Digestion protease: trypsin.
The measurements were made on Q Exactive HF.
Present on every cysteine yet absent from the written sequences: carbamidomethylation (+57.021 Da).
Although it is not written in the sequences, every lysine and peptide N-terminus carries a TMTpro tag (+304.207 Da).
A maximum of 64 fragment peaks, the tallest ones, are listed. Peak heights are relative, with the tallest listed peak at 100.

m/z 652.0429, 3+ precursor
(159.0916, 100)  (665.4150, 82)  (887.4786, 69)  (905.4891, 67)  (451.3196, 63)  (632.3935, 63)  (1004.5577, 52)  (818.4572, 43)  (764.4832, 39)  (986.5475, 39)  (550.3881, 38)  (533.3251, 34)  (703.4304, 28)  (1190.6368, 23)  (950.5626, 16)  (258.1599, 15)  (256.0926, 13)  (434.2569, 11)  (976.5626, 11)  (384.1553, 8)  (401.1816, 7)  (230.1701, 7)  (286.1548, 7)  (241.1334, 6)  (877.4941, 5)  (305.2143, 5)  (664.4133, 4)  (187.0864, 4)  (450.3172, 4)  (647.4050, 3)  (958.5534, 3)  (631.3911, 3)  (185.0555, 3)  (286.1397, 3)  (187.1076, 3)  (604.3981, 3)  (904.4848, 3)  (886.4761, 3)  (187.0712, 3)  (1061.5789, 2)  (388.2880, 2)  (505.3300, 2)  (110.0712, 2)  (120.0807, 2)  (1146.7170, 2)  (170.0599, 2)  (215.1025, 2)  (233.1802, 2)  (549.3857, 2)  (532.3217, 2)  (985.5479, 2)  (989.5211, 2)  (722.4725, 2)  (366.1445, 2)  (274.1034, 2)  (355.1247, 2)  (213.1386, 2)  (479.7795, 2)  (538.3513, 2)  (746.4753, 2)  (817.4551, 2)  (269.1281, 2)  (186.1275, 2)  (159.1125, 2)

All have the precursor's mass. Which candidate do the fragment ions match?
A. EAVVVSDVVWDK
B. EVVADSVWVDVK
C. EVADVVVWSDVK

Pick B, EVVADSVWVDVK. The matched b and y ions number 5 for A, 13 for B and 6 for C.

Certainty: secure
Ion assignments: 159.0916 W immonium; 159.1125 SV-CO internal; 187.0712 AD internal; 187.1076 SV internal; 215.1025 VD internal; 256.0926 ADS-H2O internal; 258.1599 VW-CO internal; 274.1034 ADS internal; 286.1397 VAD internal; 286.1548 VW internal; 305.2143 whole tag; 401.1816 WVD internal; 434.2569 b1+; 451.3196 y1+; 505.3300 a2+; 533.3251 b2+; 550.3881 y2+; 604.3981 a3+; 632.3935 b3+; 647.4050 y3-H2O+; 665.4150 y3+; 703.4304 b4+; 746.4753 y4-H2O+; 764.4832 y4+; 818.4572 b5+; 877.4941 a6+; 887.4786 b6-H2O+; 905.4891 b6+; 950.5626 y5+; 976.5626 a7+; 986.5475 b7-H2O+; 1004.5577 b7+; 1190.6368 b8+